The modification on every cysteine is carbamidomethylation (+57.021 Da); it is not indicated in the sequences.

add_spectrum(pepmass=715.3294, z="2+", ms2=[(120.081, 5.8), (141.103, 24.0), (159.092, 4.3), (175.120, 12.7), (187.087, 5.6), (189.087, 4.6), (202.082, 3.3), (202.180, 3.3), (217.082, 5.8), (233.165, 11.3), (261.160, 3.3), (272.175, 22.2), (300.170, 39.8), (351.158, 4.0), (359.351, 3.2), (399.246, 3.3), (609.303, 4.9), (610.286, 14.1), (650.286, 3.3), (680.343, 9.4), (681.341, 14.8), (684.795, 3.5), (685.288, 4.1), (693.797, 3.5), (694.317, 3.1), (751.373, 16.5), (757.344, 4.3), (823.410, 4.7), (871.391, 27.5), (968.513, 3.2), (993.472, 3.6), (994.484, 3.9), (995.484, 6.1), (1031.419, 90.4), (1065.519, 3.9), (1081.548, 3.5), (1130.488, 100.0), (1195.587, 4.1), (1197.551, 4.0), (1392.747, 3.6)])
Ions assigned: y1 +R (175.120) | y4 +CFQ (610.286) | y5 +F (757.344) | y6 +N (871.391) | y7 +C (1031.419) | y8 +V (1130.488) | b2 +LW (300.170) | b3 +V (399.246) | a2 (272.175) | imm(F) (120.081) | imm(W) (159.092)
Candidates:
* LWVCNFCFQR (prob. 0.99)
Modifications: only the fixed ones; Molecular formula: C65H92N18O15S2; Theoretical neutral mass: 1428.6431 Da; Explained intensity: 65%; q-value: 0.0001; Source protein: Protein transport protein SEC23 (LOC113504818, A0A7E5WS01); Neutral mass: 1428.644 Da; Order taken from the database: L1-W2, C7-Q9

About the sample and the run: Species listed for the study: Spodoptera frugiperda and Trichoplusia ni. Recorded for this sample: strain: High Five; material: cells; extract: tryptic peptides, high pH reversed-phase prefractionated; method: MaxQuant Andromeda peak list, HCD FTMS. The digesting enzyme was trypsin. Fragments with a clear isotope pattern were recalculated as singly charged ions.